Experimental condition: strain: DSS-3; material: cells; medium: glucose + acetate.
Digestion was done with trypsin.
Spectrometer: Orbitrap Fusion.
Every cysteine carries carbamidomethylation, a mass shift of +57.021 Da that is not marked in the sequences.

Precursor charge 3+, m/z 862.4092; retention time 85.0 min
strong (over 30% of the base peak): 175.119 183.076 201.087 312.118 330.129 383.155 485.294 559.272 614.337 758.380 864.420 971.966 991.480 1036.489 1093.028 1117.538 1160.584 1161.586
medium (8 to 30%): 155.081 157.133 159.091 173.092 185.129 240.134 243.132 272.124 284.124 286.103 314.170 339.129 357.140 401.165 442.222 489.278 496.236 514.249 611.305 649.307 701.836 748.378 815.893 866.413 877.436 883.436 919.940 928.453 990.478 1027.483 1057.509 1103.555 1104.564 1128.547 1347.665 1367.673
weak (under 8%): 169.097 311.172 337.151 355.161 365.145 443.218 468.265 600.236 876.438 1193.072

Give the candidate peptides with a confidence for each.
1. EAEALESQPDLGLDAYPGDEPGRR 99%

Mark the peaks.
175.12 (y1 +R) | 485.29 (y4 +PGR) | 614.34 (y5 +E) | 883.44 (y8 +PGD) | 442.22 (y8^2) | 1117.54 (y10 +AY) | 559.27 (y10^2) | 701.84 (y13^2 +GLD) | 758.38 (y14^2 +L) | 815.89 (y15^2 +D) | 864.42 (y16^2 +P) | 928.45 (y17^2 +Q) | 971.97 (y18^2 +S) | 1036.49 (y19^2 +E) | 1093.03 (y20^2 +L) | 1128.55 (y21^2 +A) | 1193.07 (y22^2 +E) | 201.09 (b2 +EA) | 330.13 (b3 +E) | 401.17 (b4 +A) | 514.25 (b5 +L) | 468.27 (y4-17) | 866.41 (y8-17) | 919.94 (y17-17^2) | 1027.48 (y19-18^2) | 183.08 (b2-18) | 312.12 (b3-18) | 383.16 (b4-18) | 496.24 (b5-18) | 173.09 (a2) | 155.08 (int PG) | 157.13 (int AL-28) | 185.13 (int AL) | 243.13 (int LE) | 272.12 (int AEA) | 284.12 (int EPG) | 314.17 (int EAL) | 611.31 (int PDLGLD)
Likely interfering peptide: ESSAWGINQVCGSGLR (2+, m/z 860.91): 489.28 (y5) | 649.31 (y6) | 748.38 (y7) | 876.44 (y8) | 990.48 (y9) | 1103.56 (y10) | 1160.58 (y11)